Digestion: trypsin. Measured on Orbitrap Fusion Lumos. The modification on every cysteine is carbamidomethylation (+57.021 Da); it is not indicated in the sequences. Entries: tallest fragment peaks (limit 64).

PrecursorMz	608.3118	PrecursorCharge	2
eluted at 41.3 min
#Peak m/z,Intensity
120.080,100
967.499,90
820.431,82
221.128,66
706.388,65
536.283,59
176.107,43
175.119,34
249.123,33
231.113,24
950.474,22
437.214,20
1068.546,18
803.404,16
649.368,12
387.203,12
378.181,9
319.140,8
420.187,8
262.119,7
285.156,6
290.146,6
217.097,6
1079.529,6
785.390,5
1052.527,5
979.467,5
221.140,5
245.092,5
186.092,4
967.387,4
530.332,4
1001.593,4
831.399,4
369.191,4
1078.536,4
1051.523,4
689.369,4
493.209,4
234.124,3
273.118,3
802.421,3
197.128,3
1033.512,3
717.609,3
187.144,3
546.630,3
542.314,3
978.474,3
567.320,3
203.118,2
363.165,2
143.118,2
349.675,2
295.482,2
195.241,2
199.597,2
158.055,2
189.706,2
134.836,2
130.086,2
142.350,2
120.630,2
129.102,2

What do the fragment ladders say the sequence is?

For precursor m/z 608.3118 and charge 2+: neutral mass 1214.609 Da.

y ions, from the C-terminus, starting at water plus a proton (19.018):
y1 175.119: +156.101 = R
y2 290.146: +115.027 = D
y3 437.214: +147.068 = F
y4 536.283: +99.069 = V
y5 649.368: +113.085 = L/I
y6 706.388: +57.020 = G
y7 820.431: +114.043 = N
y8 967.499: +147.068 = F
y9 1068.546: +101.047 = T
Taking the last y ion from MH+ leaves 147.07 = F

matched_peptide = FTFNGIVFDR; calculated_mass = 1214.608 Da. The mass differences alone cannot distinguish L from I.

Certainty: very strong, 99%
Identified fragments:
175.119 → y1
290.146 → y2
437.214 → y3
536.283 → y4
649.368 → y5
706.388 → y6
820.431 → y7
967.499 → y8
1068.546 → y9
249.123 → b2
273.118 → y2-NH3
420.187 → y3-NH3
689.369 → y6-NH3
802.421 → y7-H2O
803.404 → y7-NH3
950.474 → y8-NH3
1051.523 → y9-NH3
231.113 → b2-H2O
378.181 → b3-H2O
493.209 → b4-NH3
221.128 → a2
234.124 → int(FN-CO)
262.119 → int(FN)
285.156 → int(NGI)
319.140 → int(FNG)
363.165 → int(TFN)
120.080 → imm. F